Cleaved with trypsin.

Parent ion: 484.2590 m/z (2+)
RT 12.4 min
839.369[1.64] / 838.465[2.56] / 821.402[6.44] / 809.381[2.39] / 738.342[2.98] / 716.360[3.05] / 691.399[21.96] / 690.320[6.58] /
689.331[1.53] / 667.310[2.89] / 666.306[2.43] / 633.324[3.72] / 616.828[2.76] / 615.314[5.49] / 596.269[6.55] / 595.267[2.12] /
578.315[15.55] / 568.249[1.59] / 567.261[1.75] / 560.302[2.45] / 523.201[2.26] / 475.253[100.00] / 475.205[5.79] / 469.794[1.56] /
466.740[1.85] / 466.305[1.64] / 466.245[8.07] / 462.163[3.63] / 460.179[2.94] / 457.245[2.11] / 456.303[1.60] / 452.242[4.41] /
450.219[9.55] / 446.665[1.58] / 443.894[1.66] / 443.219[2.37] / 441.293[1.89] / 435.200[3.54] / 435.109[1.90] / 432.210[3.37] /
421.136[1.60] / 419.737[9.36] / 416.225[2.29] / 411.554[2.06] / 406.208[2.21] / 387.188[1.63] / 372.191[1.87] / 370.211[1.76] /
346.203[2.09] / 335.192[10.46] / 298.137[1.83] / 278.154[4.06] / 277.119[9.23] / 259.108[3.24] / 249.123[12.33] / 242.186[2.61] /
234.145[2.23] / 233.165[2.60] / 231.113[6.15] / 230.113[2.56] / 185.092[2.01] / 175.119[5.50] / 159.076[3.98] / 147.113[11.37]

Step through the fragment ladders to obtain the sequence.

A precursor at m/z 484.2590 with charge 2+ means a neutral mass of 966.503 Da.

The y series is read from the C-terminus and starts from water plus a proton (19.018):
y1 147.113: +128.095 = K
y2 234.145: +87.032 = S
y3 335.192: +101.047 = T
y4 450.219: +115.027 = D
y5 578.315: +128.096 = K
y6 691.399: +113.084 = L/I
y7 838.465: +147.066 = F
From the final y ion to the whole peptide (MH+): 129.05 = E

b series, read from the N-terminus, starting from a proton (1.007):
b2 277.119: +276.112 = a gap consistent with E + F
b 633.324: +356.205 = a gap of unknown composition
b 821.402: +188.078 = a gap consistent with G + M, or S + T
Step from the final b ion to the whole peptide (MH+ - H2O): 128.10 = K

The matched peptide reads EFLKDTSK and has a calculated mass of 966.502 Da. Caveat: nothing in these steps tells L from I.

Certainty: secure
Ion assignments:
mz,ion
475.253,precursor-H2O^2
691.399,y6
578.315,y5
249.123,a2
147.113,y1
335.192,y3
450.219,y4
419.737,y7^2
277.119,b2
821.402,b7
615.314,b5-H2O
633.324,b5
432.210,y4-H2O
259.108,b2-H2O
716.360,b6-H2O
242.186,internal LK
838.465,y7
560.302,y5-H2O
234.145,y2
346.203,y6^2
372.191,b3-H2O